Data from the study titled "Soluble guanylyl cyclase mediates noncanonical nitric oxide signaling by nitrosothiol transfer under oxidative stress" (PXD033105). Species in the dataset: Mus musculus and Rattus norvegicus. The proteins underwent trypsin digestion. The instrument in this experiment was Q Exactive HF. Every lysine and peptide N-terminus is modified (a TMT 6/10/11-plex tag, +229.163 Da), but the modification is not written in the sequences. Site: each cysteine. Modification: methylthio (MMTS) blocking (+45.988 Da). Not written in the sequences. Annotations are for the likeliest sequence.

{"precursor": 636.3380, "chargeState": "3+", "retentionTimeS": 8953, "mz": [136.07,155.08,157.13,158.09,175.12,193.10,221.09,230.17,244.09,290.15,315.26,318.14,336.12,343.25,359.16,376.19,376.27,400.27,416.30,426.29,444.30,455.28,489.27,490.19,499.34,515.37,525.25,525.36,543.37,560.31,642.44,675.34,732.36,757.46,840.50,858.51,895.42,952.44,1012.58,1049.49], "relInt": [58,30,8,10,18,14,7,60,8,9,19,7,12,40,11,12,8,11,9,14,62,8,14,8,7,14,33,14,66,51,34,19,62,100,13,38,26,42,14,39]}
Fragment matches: 175.12 (y1 +R); 376.19 (y3 +NS); 489.27 (y4 +I); 560.31 (y5 +A); 675.34 (y6 +D); 732.36 (y7 +G); 895.42 (y8 +Y); 952.44 (y9 +G); 1049.49 (y10 +P); 525.25 (y10(2+)); 343.25 (b1 +L); 444.30 (b2 +T); 543.37 (b3 +V); 642.44 (b4 +V); 757.46 (b5 +D); 858.51 (b6 +T); 1012.58 (b8 +PG); 158.09 (y1-NH3); 359.16 (y3-NH3); 426.29 (b2-H2O); 525.36 (b3-H2O); 840.50 (b6-H2O); 315.26 (a1); 416.30 (a2); 515.37 (a3); 155.08 (PG internal); 193.10 (GY-CO internal); 221.09 (GY internal); 244.09 (GDA internal); 318.14 (PGY internal); 336.12 (YGD internal); 490.19 (PGYGD internal); 136.07 (imm(Y)); 230.17 (cleaved tag)
Top candidate: LTVVDTPGYGDAINSR
Probability correct: 99%
Next best: n/a
PTMs: only the fixed ones | Chemical formula: C80[13C]4H136N21[15N]O28 | Intensity explained: 95% | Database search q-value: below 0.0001 | Precursor neutral mass: 1905.992 Da